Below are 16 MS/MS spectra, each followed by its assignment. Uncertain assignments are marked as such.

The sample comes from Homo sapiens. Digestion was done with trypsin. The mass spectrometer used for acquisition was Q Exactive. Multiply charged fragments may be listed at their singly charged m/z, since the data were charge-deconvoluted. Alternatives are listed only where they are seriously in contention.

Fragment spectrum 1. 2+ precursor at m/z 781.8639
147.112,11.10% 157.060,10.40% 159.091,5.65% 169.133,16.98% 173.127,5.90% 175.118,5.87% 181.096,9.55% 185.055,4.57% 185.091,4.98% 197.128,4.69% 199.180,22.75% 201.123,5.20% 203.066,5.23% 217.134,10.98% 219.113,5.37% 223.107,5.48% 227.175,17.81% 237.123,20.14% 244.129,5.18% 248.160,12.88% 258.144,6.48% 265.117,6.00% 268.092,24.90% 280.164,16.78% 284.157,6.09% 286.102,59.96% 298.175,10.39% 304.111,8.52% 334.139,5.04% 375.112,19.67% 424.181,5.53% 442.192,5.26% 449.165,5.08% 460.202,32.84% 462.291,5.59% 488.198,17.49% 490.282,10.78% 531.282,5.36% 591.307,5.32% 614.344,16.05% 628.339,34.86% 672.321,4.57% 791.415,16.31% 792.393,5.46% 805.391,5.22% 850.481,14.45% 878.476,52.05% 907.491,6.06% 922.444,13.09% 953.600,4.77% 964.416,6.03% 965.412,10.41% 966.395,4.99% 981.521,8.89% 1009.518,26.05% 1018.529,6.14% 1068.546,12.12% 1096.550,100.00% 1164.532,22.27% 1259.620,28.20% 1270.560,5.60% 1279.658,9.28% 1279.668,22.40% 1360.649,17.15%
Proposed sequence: DSTYSMS(fo)STLTLTK
Confidence: outside chance, 25%
Could also be: DSTYSMSS(fo)TLTLTK [outside chance, 25%]; DSTYSMSST(fo)LTLTK [outside chance, 15%]; DSTYSMSSTLT(fo)LTK [outside chance, 10%]
Measured neutral mass: 1561.713 Da
Fragment annotation for the leading candidate: 147.112 (y1+), 185.055 (b2-H2O+), 203.066 (b2+), 248.160 (y2+), 286.102 (b3-H2O+), 304.111 (b3+), 449.165 (b4-H2O+), 462.291 (y4+), 672.321 (y12-NH3++), 878.476 (y8+), 1009.518 (y9+), 1096.550 (y10+), 1259.620 (y11+), 1360.649 (y12+)

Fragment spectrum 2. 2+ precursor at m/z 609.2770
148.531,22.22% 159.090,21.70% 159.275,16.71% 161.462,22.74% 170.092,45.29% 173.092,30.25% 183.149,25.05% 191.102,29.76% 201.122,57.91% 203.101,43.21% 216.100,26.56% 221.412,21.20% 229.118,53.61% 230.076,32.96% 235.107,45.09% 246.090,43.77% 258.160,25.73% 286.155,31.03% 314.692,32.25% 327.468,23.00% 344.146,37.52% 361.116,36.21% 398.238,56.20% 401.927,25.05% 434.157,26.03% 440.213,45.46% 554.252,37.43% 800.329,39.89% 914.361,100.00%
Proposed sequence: NMDPLNDNIAT
Confidence: secure, 99%
Precursor error: +0.0 ppm | Source protein: Myosin-9 (MYH9, P35579) | Measured neutral mass: 1216.539 Da | Cleavage: one end was not made by the enzyme
Fragment annotation: 173.092 (y2-H2O+), 191.102 (y2+), 246.090 (b2+), 361.116 (b3+), 440.213 (internal DPLN), 554.252 (internal PLNDN), 800.329 (b7+), 914.361 (b8+)

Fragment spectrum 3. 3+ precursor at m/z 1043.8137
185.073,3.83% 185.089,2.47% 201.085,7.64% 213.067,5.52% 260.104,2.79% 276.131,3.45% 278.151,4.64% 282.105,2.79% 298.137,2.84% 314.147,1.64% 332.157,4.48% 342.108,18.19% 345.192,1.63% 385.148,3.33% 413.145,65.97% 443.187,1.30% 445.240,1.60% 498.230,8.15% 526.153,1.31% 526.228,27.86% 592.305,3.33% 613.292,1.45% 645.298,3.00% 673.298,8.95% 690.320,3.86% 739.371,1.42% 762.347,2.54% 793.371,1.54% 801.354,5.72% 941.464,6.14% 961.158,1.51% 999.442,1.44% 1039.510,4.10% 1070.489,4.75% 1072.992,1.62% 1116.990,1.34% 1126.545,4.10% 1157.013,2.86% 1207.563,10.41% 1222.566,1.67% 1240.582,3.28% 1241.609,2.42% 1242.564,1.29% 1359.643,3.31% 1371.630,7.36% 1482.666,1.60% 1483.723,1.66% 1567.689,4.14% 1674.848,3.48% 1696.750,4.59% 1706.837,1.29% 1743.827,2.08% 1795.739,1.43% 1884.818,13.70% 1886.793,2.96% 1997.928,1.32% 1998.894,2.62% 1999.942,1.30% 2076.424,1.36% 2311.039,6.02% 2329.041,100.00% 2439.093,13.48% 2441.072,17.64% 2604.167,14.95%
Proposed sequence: CPE(-h2o)TLFQPSFIGM(ox)ESAGIHETTYNSIMK
Confidence: outside chance, 30%
Measured neutral mass: 3128.419 Da
Fragment annotation: 185.089 (internal PS), 276.131 (internal FQ), 278.151 (y2+), 314.147 (internal PSF-H2O), 332.157 (internal PSF), 385.148 (a4+), 413.145 (b4+), 445.240 (internal PSFI), 498.230 (a5+), 526.228 (b5+), 592.305 (y5+), 645.298 (a6+), 673.298 (b6+), 801.354 (b7+), 999.442 (y18++), 1072.992 (y19++), 1884.818 (y17+), 1997.928 (y18+), 2311.039 (y21-H2O+), 2329.041 (y21+), 2439.093 (y22-H2O+), 2604.167 (y23+)

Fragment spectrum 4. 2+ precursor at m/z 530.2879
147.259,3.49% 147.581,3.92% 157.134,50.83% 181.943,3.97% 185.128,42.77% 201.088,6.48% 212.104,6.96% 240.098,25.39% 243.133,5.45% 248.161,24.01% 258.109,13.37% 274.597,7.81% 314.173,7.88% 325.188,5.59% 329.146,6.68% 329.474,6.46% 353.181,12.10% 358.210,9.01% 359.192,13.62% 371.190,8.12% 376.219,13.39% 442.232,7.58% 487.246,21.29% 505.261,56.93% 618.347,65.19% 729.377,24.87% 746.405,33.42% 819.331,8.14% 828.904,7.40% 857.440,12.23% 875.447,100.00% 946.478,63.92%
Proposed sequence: LAEQLEQTK
Confidence: secure, 99%
Precursor error: +0.4 ppm | Source protein: Myosin-9 (MYH9, P35579) | Measured neutral mass: 1058.561 Da | Cleavage: one end was not made by the enzyme
Fragment annotation: 157.134 (a2+), 185.128 (b2+), 201.088 (internal AE), 240.098 (internal EQ-H2O), 243.133 (internal LE), 248.161 (y2+), 258.109 (internal EQ), 314.173 (b3+), 329.146 (internal AEQ), 353.181 (internal EQL-H2O), 358.210 (y3-H2O+), 359.192 (y3-NH3+), 371.190 (internal EQL), 376.219 (y3+), 442.232 (b4+), 487.246 (y4-H2O+), 505.261 (y4+), 618.347 (y5+), 729.377 (y6-NH3+), 746.405 (y6+), 857.440 (y7-H2O+), 875.447 (y7+), 946.478 (y8+)

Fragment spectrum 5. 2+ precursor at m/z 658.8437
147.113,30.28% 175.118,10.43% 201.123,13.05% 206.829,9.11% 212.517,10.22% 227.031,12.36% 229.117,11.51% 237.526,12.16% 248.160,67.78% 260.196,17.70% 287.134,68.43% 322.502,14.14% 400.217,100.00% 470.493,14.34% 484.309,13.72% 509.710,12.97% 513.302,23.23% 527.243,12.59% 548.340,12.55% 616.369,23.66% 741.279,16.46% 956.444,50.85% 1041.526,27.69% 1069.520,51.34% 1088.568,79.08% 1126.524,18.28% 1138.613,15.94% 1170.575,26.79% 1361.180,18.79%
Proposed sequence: LDDSNRPASLTK
Confidence: probable, 85%
Precursor error: -0.3 ppm | Source protein: Bcl-2-associated transcription factor 1 (BCLAF1, Q9NYF8) | Measured neutral mass: 1315.673 Da | Cleavage: one end was not made by the enzyme
Fragment annotation: 147.113 (y1+), 201.123 (a2+), 229.117 (b2+), 248.160 (y2+), 616.369 (y6+), 956.444 (b9+), 1041.526 (a10+), 1069.520 (b10+), 1088.568 (y10+), 1170.575 (b11+)

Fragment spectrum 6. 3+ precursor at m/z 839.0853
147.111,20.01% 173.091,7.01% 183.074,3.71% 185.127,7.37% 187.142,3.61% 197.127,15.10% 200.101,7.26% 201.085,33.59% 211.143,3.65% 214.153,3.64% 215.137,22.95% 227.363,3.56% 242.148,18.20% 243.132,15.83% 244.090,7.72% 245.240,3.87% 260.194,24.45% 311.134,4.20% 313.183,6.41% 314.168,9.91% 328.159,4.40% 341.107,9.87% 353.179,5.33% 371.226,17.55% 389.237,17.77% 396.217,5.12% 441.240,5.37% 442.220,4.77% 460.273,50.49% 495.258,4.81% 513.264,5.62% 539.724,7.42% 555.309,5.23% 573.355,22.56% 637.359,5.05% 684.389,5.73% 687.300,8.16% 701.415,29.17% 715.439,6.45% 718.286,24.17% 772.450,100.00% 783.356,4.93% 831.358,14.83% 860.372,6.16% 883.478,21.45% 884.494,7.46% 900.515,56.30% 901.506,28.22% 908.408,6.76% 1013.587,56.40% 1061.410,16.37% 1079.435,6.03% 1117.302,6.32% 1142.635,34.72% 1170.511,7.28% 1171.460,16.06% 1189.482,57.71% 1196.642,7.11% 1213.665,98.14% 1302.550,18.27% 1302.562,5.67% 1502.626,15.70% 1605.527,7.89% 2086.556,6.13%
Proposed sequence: LEGDSTDLS(fo)DQIAELQAQIAELK
Confidence: probable, 85%
Precursor error: +0.1 ppm | Source protein: Myosin-9 (MYH9, P35579) | Measured neutral mass: 2514.234 Da
Fragment annotation: 147.111 (y1+), 173.091 (internal AE-CO), 183.074 (internal AE-H2O), 185.127 (internal IA), 200.101 (internal QA), 201.085 (internal AE), 214.153 (internal QI-CO), 215.137 (a2+), 242.148 (internal QI), 243.132 (b2+), 244.090 (internal DQ), 260.194 (y2+), 313.183 (internal QIA), 314.168 (internal IAE), 328.159 (internal QAQ), 371.226 (y3-H2O+), 389.237 (y3+), 441.240 (internal LQAQ), 460.273 (y4+), 573.355 (y5+), 684.389 (y6-NH3+), 701.415 (y6+), 718.286 (b7+), 772.450 (y7+), 831.358 (b8+), 883.478 (y8-NH3+), 900.515 (y8+), 1013.587 (y9+), 1061.410 (b10+), 1142.635 (y10+), 1171.460 (b11-H2O+), 1189.482 (b11+), 1196.642 (y11-NH3+), 1213.665 (y11+), 1302.562 (b12+), 1502.626 (b14+)

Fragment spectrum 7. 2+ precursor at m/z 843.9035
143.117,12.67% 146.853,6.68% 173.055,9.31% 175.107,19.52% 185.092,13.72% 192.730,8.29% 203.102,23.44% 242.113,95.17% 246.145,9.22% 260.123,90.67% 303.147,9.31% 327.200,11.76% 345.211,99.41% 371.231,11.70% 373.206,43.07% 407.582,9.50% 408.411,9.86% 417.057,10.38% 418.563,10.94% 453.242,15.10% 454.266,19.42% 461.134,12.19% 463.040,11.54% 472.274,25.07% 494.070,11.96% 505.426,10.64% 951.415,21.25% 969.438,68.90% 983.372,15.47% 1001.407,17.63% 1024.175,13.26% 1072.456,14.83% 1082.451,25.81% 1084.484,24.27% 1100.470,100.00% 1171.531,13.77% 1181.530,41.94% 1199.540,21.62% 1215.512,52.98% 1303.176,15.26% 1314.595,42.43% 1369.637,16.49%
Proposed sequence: TTGIVMDSGDGVTHTVP
Confidence: probable, 90%
Precursor error: -0.4 ppm | Measured neutral mass: 1685.792 Da | Cleavage: one end was not made by the enzyme
Fragment annotation: 173.055 (internal GD), 175.107 (a2+), 185.092 (b2-H2O+), 203.102 (b2+), 242.113 (b3-H2O+), 260.123 (b3+), 345.211 (a4+), 373.206 (b4+), 453.242 (y4+), 454.266 (b5-H2O+), 472.274 (b5+), 1084.484 (y11+), 1314.595 (y13+)

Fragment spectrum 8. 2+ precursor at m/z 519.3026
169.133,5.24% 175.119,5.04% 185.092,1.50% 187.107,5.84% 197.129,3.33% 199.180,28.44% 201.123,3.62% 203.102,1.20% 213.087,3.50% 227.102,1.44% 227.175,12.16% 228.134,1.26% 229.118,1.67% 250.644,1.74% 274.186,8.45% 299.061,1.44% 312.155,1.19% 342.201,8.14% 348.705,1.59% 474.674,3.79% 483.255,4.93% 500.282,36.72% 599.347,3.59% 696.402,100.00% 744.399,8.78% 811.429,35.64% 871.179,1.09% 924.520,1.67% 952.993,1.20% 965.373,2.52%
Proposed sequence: LLDPVPEVR
Confidence: secure, 99%
Precursor error: -1.0 ppm | Source protein: Stalled ribosome sensor GCN1 (GCN1, Q92616) | Measured neutral mass: 1036.591 Da | Cleavage: one end was not made by the enzyme
Fragment annotation: 169.133 (internal PV-CO), 175.119 (y1+), 185.092 (internal DP-CO), 197.129 (internal PV), 199.180 (a2+), 201.123 (internal LD-CO), 213.087 (internal DP), 227.102 (internal PE), 227.175 (b2+), 229.118 (internal LD), 250.644 (y4++), 274.186 (y2+), 312.155 (internal DPV), 342.201 (b3+), 348.705 (y6++), 483.255 (y4-NH3+), 500.282 (y4+), 599.347 (y5+), 696.402 (y6+), 811.429 (y7+), 924.520 (y8+)

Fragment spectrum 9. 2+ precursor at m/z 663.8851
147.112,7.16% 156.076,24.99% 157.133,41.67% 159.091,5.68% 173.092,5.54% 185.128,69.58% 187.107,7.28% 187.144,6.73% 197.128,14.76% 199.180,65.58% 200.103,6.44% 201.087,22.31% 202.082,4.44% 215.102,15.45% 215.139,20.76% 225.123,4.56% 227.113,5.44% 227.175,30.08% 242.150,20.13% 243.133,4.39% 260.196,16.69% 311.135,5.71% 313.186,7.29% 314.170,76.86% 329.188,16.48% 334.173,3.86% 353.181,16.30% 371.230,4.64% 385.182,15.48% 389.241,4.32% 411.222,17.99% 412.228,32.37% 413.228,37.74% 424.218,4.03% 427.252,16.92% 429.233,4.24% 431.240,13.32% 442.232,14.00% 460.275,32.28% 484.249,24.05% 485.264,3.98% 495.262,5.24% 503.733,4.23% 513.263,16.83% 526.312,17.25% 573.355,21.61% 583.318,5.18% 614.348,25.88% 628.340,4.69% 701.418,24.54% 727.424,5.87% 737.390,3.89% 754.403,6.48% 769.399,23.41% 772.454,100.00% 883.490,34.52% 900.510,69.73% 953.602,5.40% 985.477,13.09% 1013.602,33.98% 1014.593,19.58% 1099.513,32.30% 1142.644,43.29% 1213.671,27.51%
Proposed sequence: IAELQAQIAELK
Confidence: secure, 99%
Precursor error: +0.1 ppm | Source protein: Myosin-9 (MYH9, P35579) | Measured neutral mass: 1325.756 Da | Cleavage: one end was not made by the enzyme
Fragment annotation: 147.112 (y1+), 157.133 (a2+), 173.092 (internal AE-CO), 185.128 (b2+), 200.103 (internal QA), 201.087 (internal AE), 215.139 (internal EL-CO), 225.123 (internal EL-H2O), 242.150 (internal LQ), 243.133 (internal EL), 260.196 (y2+), 313.186 (internal LQA), 314.170 (b3+), 371.230 (y3-H2O+), 389.241 (y3+), 427.252 (b4+), 442.232 (internal AELQ), 460.275 (y4+), 573.355 (y5+), 701.418 (y6+), 737.390 (b7-NH3+), 754.403 (b7+), 772.454 (y7+), 883.490 (y8-NH3+), 900.510 (y8+), 1013.602 (y9+), 1142.644 (y10+), 1213.671 (y11+)

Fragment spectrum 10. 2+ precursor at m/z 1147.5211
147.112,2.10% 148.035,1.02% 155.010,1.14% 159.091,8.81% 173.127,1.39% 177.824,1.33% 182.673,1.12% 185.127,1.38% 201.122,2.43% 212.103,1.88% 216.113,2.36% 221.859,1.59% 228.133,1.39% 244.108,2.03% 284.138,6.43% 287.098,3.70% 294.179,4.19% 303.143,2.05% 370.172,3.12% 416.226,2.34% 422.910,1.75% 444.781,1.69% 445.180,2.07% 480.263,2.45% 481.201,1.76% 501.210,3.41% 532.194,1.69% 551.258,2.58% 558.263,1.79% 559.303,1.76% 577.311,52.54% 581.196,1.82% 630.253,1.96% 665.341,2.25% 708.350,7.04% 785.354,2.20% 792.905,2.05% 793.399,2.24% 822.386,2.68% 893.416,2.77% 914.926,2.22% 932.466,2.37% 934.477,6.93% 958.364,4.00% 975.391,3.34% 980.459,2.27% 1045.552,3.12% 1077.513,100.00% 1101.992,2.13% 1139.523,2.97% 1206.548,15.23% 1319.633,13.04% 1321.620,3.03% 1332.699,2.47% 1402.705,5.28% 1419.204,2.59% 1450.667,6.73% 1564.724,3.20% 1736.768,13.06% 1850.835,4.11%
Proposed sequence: ISGWNGDNMLEPSANMPWFK
Confidence: secure, 99%
Precursor error: -0.9 ppm | Measured neutral mass: 2293.028 Da | Cleavage: one end was not made by the enzyme
Fragment annotation: 147.112 (y1+), 159.091 (W immonium), 173.127 (a2+), 201.122 (b2+), 216.113 (internal GW-CO), 244.108 (internal GW), 284.138 (internal PW), 287.098 (internal NGD), 294.179 (y2+), 370.172 (internal PSAN), 445.180 (internal SGWN), 480.263 (y3+), 501.210 (internal PSANM), 558.263 (b5+), 559.303 (y4-H2O+), 577.311 (y4+), 708.350 (y5+), 822.386 (y6+), 893.416 (y7+), 958.364 (b9-NH3+), 975.391 (b9+), 980.459 (y8+), 1077.513 (y9+), 1206.548 (y10+), 1319.633 (y11+), 1450.667 (y12+), 1564.724 (y13+), 1736.768 (y15+)

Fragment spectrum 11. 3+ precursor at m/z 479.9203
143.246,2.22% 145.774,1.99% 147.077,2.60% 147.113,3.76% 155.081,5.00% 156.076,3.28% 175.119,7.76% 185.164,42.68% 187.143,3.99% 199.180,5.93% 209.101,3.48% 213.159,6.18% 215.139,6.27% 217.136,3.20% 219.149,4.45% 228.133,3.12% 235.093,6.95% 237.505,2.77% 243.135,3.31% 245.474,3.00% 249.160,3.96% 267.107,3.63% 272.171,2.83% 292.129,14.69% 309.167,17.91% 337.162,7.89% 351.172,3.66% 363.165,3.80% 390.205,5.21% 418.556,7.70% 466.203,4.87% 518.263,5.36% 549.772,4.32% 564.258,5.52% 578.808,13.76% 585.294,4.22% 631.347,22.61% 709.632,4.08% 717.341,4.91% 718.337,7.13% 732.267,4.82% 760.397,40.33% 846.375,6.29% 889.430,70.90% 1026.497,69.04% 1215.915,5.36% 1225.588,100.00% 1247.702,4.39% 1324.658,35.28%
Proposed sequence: LVGAAHEELQQSR
Confidence: secure, 99%
Precursor error: +1.3 ppm | Source protein: Prelamin-A/C (LMNA, P02545) | Measured neutral mass: 1436.739 Da | Cleavage: one end was not made by the enzyme
Fragment annotation: 175.119 (y1+), 185.164 (a2+), 209.101 (internal AH), 213.159 (b2+), 215.139 (internal EL-CO), 228.133 (internal VGA), 243.135 (internal EL), 267.107 (internal HE), 337.162 (internal GAAH), 390.205 (y3+), 518.263 (y4+), 631.347 (y5+), 760.397 (y6+), 889.430 (y7+), 1026.497 (y8+), 1225.588 (y11+), 1324.658 (y12+)

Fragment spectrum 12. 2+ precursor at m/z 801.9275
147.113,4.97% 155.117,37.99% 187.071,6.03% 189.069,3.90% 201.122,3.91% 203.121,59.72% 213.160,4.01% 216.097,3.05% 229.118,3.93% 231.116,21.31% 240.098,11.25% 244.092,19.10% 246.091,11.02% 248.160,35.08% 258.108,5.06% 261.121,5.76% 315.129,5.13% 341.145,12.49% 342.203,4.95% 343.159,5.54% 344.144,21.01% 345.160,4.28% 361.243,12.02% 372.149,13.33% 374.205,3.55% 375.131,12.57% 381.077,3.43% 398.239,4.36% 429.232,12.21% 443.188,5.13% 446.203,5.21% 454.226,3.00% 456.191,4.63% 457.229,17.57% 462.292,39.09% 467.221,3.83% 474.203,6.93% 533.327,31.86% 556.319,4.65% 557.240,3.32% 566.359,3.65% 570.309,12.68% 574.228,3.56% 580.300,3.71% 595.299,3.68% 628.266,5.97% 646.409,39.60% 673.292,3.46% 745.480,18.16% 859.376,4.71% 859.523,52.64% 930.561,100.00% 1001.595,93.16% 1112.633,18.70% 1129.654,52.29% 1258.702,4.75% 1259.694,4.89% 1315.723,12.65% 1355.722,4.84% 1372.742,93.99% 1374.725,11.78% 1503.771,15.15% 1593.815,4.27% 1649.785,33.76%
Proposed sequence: VMGGEQAANVLATITK
Confidence: secure, 99%
Precursor error: -2.6 ppm | Source protein: Methylcrotonoyl-CoA carboxylase beta chain, mitochondrial (MCCC2, Q9HCC0) | Measured neutral mass: 1601.840 Da | Cleavage: one end was not made by the enzyme
Fragment annotation: 147.113 (y1+), 187.071 (internal GE), 189.069 (internal MG), 203.121 (a2+), 213.160 (internal VL), 231.116 (b2+), 240.098 (internal EQ-H2O), 244.092 (internal GGE), 246.091 (internal MGG), 248.160 (y2+), 258.108 (internal EQ), 315.129 (internal GEQ), 345.160 (b4+), 361.243 (y3+), 372.149 (internal GGEQ), 375.131 (internal MGGE), 398.239 (internal ANVL), 446.203 (a5+), 456.191 (b5-H2O+), 462.292 (y4+), 474.203 (b5+), 533.327 (y5+), 556.319 (y11-H2O++), 646.409 (y6+), 673.292 (b7+), 745.480 (y7+), 859.523 (y8+), 930.561 (y9+), 1001.595 (y10+), 1112.633 (y11-NH3+), 1129.654 (y11+), 1258.702 (y12+), 1315.723 (y13+), 1372.742 (y14+), 1503.771 (y15+)

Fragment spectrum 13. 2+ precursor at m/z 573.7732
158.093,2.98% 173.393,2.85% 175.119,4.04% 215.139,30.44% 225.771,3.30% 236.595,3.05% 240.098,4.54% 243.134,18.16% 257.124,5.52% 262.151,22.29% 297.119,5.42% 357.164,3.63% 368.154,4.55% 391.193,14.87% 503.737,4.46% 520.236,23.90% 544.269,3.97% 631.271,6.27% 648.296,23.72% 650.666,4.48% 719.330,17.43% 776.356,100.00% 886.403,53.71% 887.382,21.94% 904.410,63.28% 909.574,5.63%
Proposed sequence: LEQGAQEESR
Confidence: secure, 99%
Precursor error: +0.5 ppm | Source protein: Plectin (PLEC, Q15149) | Measured neutral mass: 1145.532 Da | Cleavage: one end was not made by the enzyme
Fragment annotation: 158.093 (y1-NH3+), 175.119 (y1+), 215.139 (a2+), 243.134 (b2+), 257.124 (internal QGA), 262.151 (y2+), 391.193 (y3+), 520.236 (y4+), 631.271 (y5-NH3+), 648.296 (y5+), 719.330 (y6+), 776.356 (y7+), 886.403 (y8-H2O+), 887.382 (y8-NH3+), 904.410 (y8+)

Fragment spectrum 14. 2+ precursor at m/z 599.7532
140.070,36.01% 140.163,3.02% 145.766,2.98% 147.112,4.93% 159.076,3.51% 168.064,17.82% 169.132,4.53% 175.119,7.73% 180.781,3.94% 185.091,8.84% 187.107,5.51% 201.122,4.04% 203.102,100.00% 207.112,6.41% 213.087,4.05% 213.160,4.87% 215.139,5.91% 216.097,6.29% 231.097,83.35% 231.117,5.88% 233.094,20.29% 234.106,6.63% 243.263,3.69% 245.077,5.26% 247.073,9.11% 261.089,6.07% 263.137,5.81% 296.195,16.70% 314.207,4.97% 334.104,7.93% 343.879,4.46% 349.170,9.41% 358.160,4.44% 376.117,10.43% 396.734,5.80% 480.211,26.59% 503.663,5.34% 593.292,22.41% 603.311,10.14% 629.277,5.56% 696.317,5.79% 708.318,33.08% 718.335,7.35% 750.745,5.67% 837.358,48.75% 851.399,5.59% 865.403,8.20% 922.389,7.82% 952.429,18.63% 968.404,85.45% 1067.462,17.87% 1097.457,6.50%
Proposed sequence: TEMEDLMS(fo)SK
Confidence: uncertain, 45%
Could also be: TEMEDLMSS(fo)K [uncertain, 45%]
Source protein: Myosin-9 (MYH9, P35579) | Measured neutral mass: 1197.492 Da
Fragment annotation for the leading candidate: 147.112 (y1+), 203.102 (a2+), 213.087 (b2-H2O+), 231.097 (b2+), 233.094 (internal EM-CO), 245.077 (internal ED), 247.073 (internal MS(fo)), 261.089 (internal EM), 334.104 (internal MS(fo)S), 349.170 (y3+), 358.160 (internal EDL), 376.117 (internal MED), 480.211 (y4+), 593.292 (y5+), 708.318 (y6+), 837.358 (y7+), 968.404 (y8+), 1097.457 (y9+)

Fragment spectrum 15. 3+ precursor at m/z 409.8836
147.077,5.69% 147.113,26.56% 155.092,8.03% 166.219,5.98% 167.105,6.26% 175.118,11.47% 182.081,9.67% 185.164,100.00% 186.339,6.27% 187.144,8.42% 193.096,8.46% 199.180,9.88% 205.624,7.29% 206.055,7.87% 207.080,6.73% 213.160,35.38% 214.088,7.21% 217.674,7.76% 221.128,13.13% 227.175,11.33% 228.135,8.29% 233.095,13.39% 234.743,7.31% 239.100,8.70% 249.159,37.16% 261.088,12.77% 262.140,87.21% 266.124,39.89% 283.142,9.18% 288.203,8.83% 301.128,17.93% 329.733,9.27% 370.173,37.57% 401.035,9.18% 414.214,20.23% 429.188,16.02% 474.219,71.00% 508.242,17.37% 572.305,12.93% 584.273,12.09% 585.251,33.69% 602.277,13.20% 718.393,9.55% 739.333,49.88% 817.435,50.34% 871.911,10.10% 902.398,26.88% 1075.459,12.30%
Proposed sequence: VILYHQPDDK
Confidence: secure, 99%
Precursor error: -0.5 ppm | Measured neutral mass: 1226.629 Da | Cleavage: one end was not made by the enzyme
Fragment annotation: 147.113 (y1+), 185.164 (a2+), 199.180 (internal IL-CO), 213.160 (b2+), 227.175 (internal IL), 262.140 (y2+), 266.124 (internal HQ), 301.128 (internal YH), 370.173 (y6++), 414.214 (internal LYH), 429.188 (internal YHQ), 474.219 (y4+), 508.242 (y8++), 584.273 (y5-H2O+), 585.251 (y5-NH3+), 602.277 (y5+), 739.333 (y6+), 902.398 (y7+)

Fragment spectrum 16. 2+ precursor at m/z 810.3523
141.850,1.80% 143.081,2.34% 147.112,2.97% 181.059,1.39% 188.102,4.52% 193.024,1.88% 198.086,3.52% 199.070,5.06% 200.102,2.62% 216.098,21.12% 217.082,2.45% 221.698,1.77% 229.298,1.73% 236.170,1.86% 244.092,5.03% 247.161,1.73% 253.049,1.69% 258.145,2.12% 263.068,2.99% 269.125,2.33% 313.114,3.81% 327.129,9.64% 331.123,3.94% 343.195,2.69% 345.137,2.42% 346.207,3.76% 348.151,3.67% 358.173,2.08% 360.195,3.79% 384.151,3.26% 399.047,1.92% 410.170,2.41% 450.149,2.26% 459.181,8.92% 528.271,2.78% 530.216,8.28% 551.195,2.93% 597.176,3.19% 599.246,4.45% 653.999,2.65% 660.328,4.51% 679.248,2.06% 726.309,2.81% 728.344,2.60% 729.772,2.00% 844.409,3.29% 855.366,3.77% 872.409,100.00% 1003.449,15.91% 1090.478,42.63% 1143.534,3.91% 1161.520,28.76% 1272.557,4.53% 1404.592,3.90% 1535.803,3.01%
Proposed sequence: NTDQASMPDNT(fo)AAQK
Confidence: probable, 85%
Precursor error: +0.5 ppm | Measured neutral mass: 1618.690 Da
Fragment annotation: 143.081 (internal AA), 147.112 (y1+), 188.102 (a2+), 198.086 (b2-H2O+), 199.070 (b2-NH3+), 200.102 (internal QA), 216.098 (b2+), 217.082 (internal TD), 244.092 (internal DQ), 258.145 (y2-NH3+), 313.114 (b3-H2O+), 327.129 (internal PDN), 331.123 (b3+), 345.137 (internal TDQ), 346.207 (y3+), 459.181 (b4+), 528.271 (y5-H2O+), 530.216 (b5+), 660.328 (y6+), 872.409 (y8+), 1003.449 (y9+), 1090.478 (y10+), 1161.520 (y11+), 1272.557 (y12-NH3+), 1404.592 (y13+)